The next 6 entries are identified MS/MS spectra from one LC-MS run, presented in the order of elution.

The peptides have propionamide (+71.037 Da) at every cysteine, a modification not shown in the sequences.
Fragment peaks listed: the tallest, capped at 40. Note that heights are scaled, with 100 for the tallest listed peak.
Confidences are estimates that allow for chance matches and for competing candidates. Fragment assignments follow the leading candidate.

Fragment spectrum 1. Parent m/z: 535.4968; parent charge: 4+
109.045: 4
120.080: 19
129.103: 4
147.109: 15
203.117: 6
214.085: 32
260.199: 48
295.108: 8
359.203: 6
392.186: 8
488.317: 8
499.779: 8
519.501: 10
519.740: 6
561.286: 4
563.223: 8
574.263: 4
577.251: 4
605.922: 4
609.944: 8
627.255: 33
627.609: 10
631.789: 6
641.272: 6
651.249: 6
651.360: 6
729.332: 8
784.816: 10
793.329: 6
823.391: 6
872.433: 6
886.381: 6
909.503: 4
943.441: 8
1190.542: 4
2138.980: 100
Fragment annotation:
* 260.199 = y2 +LK
* 488.317 = y4 +LD
* 651.360 = y5 +Y
* 823.391 = y13 2+
* 295.108 = b2 +FM(+15.99)
* 627.255 = b15 3+
* 129.103 = y1-H2O
* 563.223 = b5-H2O
* 120.080 = F immonium
Possible sequences:
- FM(+15.99)QASEDHM(+15.99)KNHYLDLK: 0.90

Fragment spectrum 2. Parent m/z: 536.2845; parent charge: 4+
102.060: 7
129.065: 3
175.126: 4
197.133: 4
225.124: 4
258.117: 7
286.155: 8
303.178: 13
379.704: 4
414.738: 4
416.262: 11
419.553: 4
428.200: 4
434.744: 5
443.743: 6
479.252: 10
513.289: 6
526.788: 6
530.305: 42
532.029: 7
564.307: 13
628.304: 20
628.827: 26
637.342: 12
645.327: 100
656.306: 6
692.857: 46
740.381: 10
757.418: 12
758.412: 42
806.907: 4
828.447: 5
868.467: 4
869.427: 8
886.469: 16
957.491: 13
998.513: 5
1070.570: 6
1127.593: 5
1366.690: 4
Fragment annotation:
* 303.178 = y2 +QR
* 416.262 = y3 +L
* 530.305 = y4 +N
* 645.327 = y5 +D
* 758.412 = y6 +I
* 379.704 = y6 2+
* 886.469 = y7 +Q
* 443.743 = y7 2+
* 757.418 = b7
* 828.447 = b8 +A
* 414.738 = b8 2+
* 957.491 = b9 +E
* 479.252 = b9 2+
* 1070.570 = b10 +L
* 1127.593 = b11 +G
* 564.307 = b11 2+
* 628.827 = b12 2+ +E
* 419.553 = b12 3+
* 692.857 = b13 2+ +Q
* 806.907 = b15 2+ +ID
* 286.155 = y2-NH3
* 628.304 = y5-NH3
* 868.467 = y7-H2O
* 998.513 = y18-H2O 2+
* 740.381 = b7-NH3
* 526.788 = b10-H2O 2+
* 1366.690 = b13-H2O
* 532.029 = p-NH3 4+
Possible sequences:
- KKQADSVAELGEQIDNLQR: 0.99

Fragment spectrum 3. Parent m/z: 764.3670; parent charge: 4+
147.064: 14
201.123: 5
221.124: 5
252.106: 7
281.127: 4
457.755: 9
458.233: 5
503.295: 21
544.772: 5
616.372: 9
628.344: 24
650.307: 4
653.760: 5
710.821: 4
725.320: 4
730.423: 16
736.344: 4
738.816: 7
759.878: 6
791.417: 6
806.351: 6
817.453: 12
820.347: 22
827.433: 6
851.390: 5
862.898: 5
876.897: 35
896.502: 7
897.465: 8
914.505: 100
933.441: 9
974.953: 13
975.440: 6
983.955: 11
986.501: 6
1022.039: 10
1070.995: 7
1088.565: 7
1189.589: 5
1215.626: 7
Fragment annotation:
* 503.295 = y5
* 616.372 = y6 +L
* 730.423 = y7 +N
* 817.453 = y8 +S
* 914.505 = y9 +P
* 457.755 = y9 2+
* 1088.565 = y10 +C
* 544.772 = y10 2+
* 1189.589 = y11 +T
* 252.106 = b2 +HN
* 653.760 = b10 2+
* 738.816 = b12 2+ +LG
* 820.347 = b13 2+ +Y
* 876.897 = b14 2+ +I
* 933.441 = b15 2+ +L
* 983.955 = b16 2+ +T
* 1070.995 = b17 2+ +C
* 851.390 = b21 3+
* 896.502 = y9-H2O
* 897.465 = y9-NH3
* 974.953 = b16-H2O 2+
* 975.440 = b16-NH3 2+
* 759.878 = p-H2O 4+
Possible sequences:
- HNHGFM(+15.99)WNEHLGYILTCPSNLGTGLR: 0.90

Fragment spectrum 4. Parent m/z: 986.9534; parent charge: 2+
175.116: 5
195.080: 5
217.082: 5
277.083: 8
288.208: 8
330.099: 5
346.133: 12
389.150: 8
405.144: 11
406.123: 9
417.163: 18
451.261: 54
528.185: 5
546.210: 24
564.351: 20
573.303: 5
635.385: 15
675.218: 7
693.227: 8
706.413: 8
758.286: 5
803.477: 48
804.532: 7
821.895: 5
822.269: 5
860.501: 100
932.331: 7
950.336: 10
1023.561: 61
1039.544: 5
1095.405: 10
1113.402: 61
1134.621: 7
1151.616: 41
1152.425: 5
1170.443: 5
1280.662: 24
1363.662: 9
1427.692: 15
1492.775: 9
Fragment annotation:
* 175.116 = y1 +R
* 288.208 = y2 +L
* 451.261 = y3 +Y
* 564.351 = y4 +I
* 635.385 = y5 +A
* 706.413 = y6 +A
* 803.477 = y7 +P
* 860.501 = y8 +G
* 1023.561 = y9 +Y
* 1151.616 = y10 +Q
* 1280.662 = y11 +E
* 1427.692 = y12 +M(+15.99)
* 417.163 = b4
* 546.210 = b5 +E
* 693.227 = b6 +M(+15.99)
* 822.269 = b7 +E
* 950.336 = b8 +Q
* 1113.402 = b9 +Y
* 1170.443 = b10 +G
* 528.185 = b5-H2O
* 675.218 = b6-H2O
* 758.286 = b7-CH4SO
* 932.331 = b8-H2O
* 1095.405 = b9-H2O
* 1152.425 = b10-H2O
* 217.082 = internal TD
* 277.083 = internal EM(+15.99)
* 405.144 = internal M(+15.99)EQ
Possible sequences:
- (+42.01)-STDAEM(+15.99)EQYGPAAIYLR: 0.99

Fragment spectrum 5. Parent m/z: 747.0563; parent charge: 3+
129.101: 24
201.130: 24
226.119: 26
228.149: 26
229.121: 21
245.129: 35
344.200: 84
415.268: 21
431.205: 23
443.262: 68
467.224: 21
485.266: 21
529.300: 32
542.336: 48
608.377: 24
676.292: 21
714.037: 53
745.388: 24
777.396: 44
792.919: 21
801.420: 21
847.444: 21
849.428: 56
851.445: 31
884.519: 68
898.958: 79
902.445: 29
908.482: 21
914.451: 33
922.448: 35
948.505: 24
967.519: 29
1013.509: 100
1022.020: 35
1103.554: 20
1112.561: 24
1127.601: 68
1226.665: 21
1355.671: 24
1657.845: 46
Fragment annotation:
* 608.377 = y5
* 884.519 = y7 +YL
* 1127.601 = y9 +NE
* 1226.665 = y10 +V
* 777.396 = y13 2+ +PDD
* 849.428 = y15 2+ +GS
* 898.958 = y16 2+ +V
* 948.505 = y17 2+ +V
* 1022.020 = y18 2+ +F
* 714.037 = y19 3+ +P
* 344.200 = b3 +VPF
* 443.262 = b4 +V
* 542.336 = b5 +V
* 1013.509 = b10
* 1112.561 = b11 +V
* 1355.671 = b13 +NE
* 129.101 = y1-H2O
* 415.268 = a4
* 245.129 = internal PF
Possible sequences:
- VPFVVGSPDDVNEYLSFVKK: 0.90

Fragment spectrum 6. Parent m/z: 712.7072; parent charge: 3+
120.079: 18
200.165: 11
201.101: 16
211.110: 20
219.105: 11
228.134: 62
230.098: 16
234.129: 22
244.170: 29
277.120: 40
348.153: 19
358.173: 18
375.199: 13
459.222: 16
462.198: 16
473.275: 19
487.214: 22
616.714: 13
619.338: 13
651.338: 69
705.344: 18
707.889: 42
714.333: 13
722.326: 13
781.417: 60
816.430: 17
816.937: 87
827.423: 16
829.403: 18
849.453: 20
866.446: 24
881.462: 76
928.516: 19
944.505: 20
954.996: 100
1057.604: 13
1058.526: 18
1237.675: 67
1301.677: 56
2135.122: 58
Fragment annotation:
* 244.170 = y2 +PK
* 473.275 = y4 +TQ
* 944.505 = y8
* 1057.604 = y9 +L
* 1301.677 = y11 +PM(+15.99)
* 651.338 = y11 2+
* 707.889 = y12 2+ +L
* 781.417 = y13 2+ +F
* 816.937 = y14 2+ +A
* 881.462 = y15 2+ +E
* 954.996 = y16 2+ +F
* 228.134 = b2 +LN
* 375.199 = b3 +F
* 1237.675 = y11-CH4SO
* 211.110 = b2-NH3
* 358.173 = b3-NH3
* 487.214 = b4-NH3
* 277.120 = internal FE
* 348.153 = internal FEA
* 462.198 = internal NFEA
* 120.079 = F immonium
Possible sequences:
- LNFEAFLPM(+15.99)LKEVDTQPK: 0.99

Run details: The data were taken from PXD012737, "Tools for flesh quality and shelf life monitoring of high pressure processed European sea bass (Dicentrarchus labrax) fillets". The sample material stems from Dicentrarchus labrax. The sample: run type: pooled QC. For digestion, trypsin was used. The data come from TripleTOF 5600.